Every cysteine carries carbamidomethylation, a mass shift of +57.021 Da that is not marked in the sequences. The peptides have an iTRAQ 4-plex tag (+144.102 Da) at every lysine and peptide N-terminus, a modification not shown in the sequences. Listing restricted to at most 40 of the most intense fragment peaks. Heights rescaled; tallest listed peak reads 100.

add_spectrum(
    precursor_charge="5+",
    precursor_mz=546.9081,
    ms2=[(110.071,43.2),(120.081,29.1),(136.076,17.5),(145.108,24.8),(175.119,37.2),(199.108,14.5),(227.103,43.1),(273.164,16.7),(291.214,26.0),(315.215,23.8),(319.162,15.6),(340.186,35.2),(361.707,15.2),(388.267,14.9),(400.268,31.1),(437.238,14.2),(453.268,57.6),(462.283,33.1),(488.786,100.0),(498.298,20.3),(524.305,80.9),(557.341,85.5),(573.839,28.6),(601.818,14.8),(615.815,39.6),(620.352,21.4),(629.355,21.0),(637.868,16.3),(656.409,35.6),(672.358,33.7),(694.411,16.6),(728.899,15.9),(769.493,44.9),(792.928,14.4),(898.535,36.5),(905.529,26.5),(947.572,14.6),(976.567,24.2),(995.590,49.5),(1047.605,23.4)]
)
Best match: VAFTGSTEVGHLIQVAAGSSNLKR
Confidence: high
Molecular formula: C114[13C]6H200N34[15N]2O36
Calculated mass: 2729.5068 Da
Precursor error: -1.0 ppm
Share of listed intensity explained: 57%
Protein match: Aldehyde dehydrogenase, mitochondrial (Aldh2, P47738)
Protein's organism: Mus musculus
Measured neutral mass: 2729.504 Da
Annotated peaks: y8^2 = 488.786; y9^2 = 524.305; y7^2 = 453.268; imm. H = 110.071; b11^2 = 615.815; y1 = 175.119; b12^2 = 672.358; b3 = 462.283; imm. F = 120.081; y10^2 = 573.839; y7 = 905.529; tag ion = 145.108; y8 = 976.567; b2 = 315.215; y9 = 1047.605; b5 = 620.352; y11-NH3^2 = 629.355; y12^2 = 694.411; y11^2 = 637.868; b13^2 = 728.899; b14^2 = 792.928

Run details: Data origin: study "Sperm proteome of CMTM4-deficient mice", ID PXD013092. The biological source of the sample is Mus musculus. The sample: material: sperm; itraq mix: Cmtm4 knockout and wild type. The proteins had been digested by trypsin. The mass spectrometer used for acquisition was Q Exactive.